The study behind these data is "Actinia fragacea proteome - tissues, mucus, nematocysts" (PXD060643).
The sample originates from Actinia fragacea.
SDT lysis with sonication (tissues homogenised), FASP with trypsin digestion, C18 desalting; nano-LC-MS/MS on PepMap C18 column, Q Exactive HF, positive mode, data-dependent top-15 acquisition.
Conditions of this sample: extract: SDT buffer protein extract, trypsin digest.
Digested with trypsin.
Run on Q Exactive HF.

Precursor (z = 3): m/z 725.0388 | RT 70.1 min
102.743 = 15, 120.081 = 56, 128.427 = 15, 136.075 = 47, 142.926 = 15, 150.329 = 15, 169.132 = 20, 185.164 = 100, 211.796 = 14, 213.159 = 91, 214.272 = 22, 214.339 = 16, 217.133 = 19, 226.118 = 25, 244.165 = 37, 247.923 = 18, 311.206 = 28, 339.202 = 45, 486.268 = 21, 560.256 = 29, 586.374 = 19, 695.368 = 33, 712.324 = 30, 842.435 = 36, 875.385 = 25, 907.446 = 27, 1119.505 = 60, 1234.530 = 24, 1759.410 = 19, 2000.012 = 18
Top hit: IVFPAGILQDPFYDESHPK [strong]
Mods: none
Elemental formula: C103H149N23O29
Monoisotopic mass: 2172.0892 Da
Mass error: +2.5 ppm
Bonds covered: 6 of 18
Neutral mass: 2172.095 Da
Order not shown by the fragments: I1-V2, F3-Q9, P11-F12, D14-H17, P18-K19
Fragment annotation:
mz,ion
120.081,immonium F
136.075,immonium Y
185.164,a2
213.159,b2
226.118,y4-NH3²⁺
244.165,y2
339.202,int(PAGI)
560.256,y9²⁺
712.324,y6
875.385,y7
1119.505,y9
1234.530,y10